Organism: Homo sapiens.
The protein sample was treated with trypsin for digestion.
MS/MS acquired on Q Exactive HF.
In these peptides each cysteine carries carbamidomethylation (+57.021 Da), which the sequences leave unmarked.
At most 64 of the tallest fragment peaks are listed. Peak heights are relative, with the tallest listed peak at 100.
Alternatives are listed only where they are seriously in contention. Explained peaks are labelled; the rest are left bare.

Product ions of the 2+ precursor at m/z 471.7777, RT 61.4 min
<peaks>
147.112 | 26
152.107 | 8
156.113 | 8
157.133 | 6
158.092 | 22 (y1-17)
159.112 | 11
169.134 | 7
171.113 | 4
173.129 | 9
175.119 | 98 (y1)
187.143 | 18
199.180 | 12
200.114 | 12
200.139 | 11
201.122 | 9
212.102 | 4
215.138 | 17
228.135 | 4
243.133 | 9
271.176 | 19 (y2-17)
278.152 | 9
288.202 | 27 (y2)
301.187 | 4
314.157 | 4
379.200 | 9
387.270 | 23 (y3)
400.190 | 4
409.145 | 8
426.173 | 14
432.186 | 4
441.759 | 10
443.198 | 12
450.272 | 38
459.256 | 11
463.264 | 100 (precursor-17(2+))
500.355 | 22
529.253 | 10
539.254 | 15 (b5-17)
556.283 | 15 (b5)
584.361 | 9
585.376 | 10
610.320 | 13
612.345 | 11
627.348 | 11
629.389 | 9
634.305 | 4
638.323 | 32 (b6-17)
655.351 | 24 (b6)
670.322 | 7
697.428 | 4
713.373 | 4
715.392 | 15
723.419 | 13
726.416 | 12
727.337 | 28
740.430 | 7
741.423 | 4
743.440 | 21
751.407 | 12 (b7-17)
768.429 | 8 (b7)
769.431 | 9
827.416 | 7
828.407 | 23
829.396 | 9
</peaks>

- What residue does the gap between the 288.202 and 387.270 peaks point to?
  Gap of 99.068 observed, consistent with residue mass 99.068 for valine (V).

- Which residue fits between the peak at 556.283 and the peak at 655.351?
  Subtraction gives 99.068, which matches the residue mass of valine (V) (99.068).

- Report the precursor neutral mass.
  Neutral mass: 941.541 Da; formula: (m/z − 1.00728) × 2.

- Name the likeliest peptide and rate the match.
  EAQARVLR
Confidence in the match: high
Alternatives: none close